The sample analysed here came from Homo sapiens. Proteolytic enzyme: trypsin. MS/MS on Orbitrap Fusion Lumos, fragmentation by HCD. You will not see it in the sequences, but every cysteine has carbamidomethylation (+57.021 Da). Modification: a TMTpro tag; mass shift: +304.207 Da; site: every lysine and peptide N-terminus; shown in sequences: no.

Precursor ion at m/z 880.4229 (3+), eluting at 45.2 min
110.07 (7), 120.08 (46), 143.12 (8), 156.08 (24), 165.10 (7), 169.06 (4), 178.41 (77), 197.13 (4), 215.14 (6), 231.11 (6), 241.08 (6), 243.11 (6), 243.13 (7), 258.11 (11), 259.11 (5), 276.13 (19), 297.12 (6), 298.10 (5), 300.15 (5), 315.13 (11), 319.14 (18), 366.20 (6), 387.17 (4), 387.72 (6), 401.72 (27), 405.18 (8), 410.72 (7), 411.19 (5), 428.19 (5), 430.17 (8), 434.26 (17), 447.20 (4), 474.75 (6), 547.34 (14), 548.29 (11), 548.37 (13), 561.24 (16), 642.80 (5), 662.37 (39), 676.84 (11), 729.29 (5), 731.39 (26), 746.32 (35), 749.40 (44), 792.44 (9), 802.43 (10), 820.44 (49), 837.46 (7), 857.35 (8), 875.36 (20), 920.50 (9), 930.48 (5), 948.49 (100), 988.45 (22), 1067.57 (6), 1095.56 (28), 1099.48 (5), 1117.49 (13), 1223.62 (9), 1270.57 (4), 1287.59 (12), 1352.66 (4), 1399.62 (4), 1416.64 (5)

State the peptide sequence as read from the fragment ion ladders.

At charge 3+, a precursor m/z of 880.4229 gives a neutral mass of 2638.247 Da.

Starting from water plus a proton (19.018), the y series reads from the C-terminus:
y1 156.08: +137.06 = H
y2 319.14: +163.06 = Y
y3 447.20: +128.06 = Q
y4 561.24: +114.04 = N
y6 746.32: +185.08 = possibly A + N, or G + Q (order not shown)
y7 875.36: +129.04 = E
y8 988.45: +113.09 = L/I
y9 1117.49: +129.04 = E
y11 1287.59: +170.10 = possibly A + V, or G + L/I (order not shown)
y12 1416.64: +129.05 = E
Interval from the last y ion to the full peptide (MH+): 1222.61 = an open gap

b ions in order from the N-terminus, measured from a proton (1.007):
b1 434.26: +433.25 = E with the terminal +304.21
b2 547.34: +113.08 = L/I
b3 662.37: +115.03 = D
b4 749.40: +87.03 = S
b5 820.44: +71.04 = A
b6 948.49: +128.05 = Q
b7 1095.56: +147.07 = F
b8 1223.62: +128.06 = Q
b9 1352.66: +129.04 = E

Combined: ELDSAQFQE[170.10 Da]ELE[185.08 Da]NQYH. These steps give only the mass of each gap. Each L may be isoleucine.

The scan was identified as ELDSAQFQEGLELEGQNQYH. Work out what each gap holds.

GL accounts for the 170.10 gap (calc. 170.106).
GQ accounts for the 185.08 gap (calc. 185.080).
The peptide's calculated mass is 2638.247 Da.

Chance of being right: 99%
Labelled peaks:
  156.08 y1
  319.14 y2
  447.20 y3
  561.24 y4
  746.32 y6
  875.36 y7
  988.45 y8
  1117.49 y9
  1287.59 y11
  1416.64 y12
  434.26 b1
  547.34 b2
  662.37 b3
  749.40 b4
  820.44 b5
  948.49 b6
  1095.56 b7
  1223.62 b8
  1352.66 b9
  430.17 y3-NH3
  729.29 y6-NH3
  857.35 y7-H2O
  1099.48 y9-H2O
  1270.57 y11-NH3
  1399.62 y12-NH3
  731.39 b4-H2O
  802.43 b5-H2O
  930.48 b6-H2O
  792.44 a5
  920.50 a6
  1067.57 a7
  215.14 LE-CO internal
  243.11 QN internal
  243.13 LE internal
  258.11 QE internal
  276.13 QF internal
  297.12 QEG-H2O internal
  300.15 EGL internal
  315.13 QEG internal
  387.17 FQE-H2O internal
  405.18 FQE internal
  428.19 GQNQ internal
  110.07 Imm-H
  120.08 Imm-F